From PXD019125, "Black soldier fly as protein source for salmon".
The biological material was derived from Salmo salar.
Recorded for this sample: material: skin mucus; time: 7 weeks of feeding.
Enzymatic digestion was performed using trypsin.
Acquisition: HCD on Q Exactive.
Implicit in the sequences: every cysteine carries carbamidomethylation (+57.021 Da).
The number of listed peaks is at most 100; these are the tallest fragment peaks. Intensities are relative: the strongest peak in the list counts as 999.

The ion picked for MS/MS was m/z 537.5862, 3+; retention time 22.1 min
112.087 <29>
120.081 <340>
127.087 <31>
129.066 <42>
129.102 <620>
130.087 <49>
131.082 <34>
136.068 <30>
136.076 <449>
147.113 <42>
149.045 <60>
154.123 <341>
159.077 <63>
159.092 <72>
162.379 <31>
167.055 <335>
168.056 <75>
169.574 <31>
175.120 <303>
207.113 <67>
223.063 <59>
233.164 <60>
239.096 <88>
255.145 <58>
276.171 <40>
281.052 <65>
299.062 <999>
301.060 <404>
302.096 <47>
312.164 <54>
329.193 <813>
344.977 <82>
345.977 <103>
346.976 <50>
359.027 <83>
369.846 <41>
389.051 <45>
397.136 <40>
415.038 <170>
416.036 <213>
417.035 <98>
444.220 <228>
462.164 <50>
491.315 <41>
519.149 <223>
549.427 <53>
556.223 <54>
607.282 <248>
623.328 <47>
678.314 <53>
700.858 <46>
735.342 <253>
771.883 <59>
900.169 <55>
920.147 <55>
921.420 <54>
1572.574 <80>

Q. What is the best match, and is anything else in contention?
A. IFKDGEDAGAYDGPR (very strong)

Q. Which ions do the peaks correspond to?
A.
- y3, 329.193
- imm Y, 136.076
- imm F, 120.081
- y1, 175.120
- y7, 735.342
- y5, 607.282
- y4, 444.220
- a2, 233.164
- y2-NH3, 255.145
- y3-NH3, 312.164
- y9, 921.420
- y6, 678.314
- internal DGE, 302.096
- imm R-NH3, 112.087

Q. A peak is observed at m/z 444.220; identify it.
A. m/z 444.220 represents y4, namely the last 4 residues (DGPR), charge 1+.

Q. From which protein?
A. Protein disulfide-isomerase (pdia3, D0QEL0), residues 94 to 108.

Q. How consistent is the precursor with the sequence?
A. Calculation gives m/z 537.5864, hence an error of -0.3 ppm.

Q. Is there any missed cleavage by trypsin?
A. 1 skipped, after K3.